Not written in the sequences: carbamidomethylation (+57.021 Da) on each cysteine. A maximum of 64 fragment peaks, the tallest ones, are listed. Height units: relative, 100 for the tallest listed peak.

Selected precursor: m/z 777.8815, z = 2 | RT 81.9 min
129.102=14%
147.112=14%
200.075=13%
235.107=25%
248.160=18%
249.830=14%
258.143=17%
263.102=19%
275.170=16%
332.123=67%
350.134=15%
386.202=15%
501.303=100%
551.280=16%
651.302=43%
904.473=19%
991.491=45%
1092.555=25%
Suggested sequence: DFSLTSSSQTPGVTK - 90%
Modifications: none
Calculated monoisotopic mass: 1553.7573 Da
Error: -5.7 ppm
Share of listed intensity explained: 85%
Backbone bonds with an ion: 8 of 14
Observed mass: 1553.748 Da
Explained peaks:
y1-H2O	129.102
y1	147.112
a2	235.107
y2	248.160
internal GVT	258.143
b2	263.102
b3-H2O	332.123
b3	350.134
y5	501.303
b6	651.302
y9	904.473
y10	991.491
y11	1092.555

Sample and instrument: The study covers Macaca mulatta and Rattus norvegicus. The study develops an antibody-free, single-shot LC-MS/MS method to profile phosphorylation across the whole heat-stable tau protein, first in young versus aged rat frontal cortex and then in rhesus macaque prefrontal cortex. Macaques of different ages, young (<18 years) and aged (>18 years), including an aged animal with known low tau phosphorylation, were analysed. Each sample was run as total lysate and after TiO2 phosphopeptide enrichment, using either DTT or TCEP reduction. Recorded for this sample: material: dorsolateral prefrontal cortex; time: 7 years of age; age group: young; extract: heat-stable fraction, total lysate (unenriched). Enzyme: trypsin. Data acquired on Q Exactive.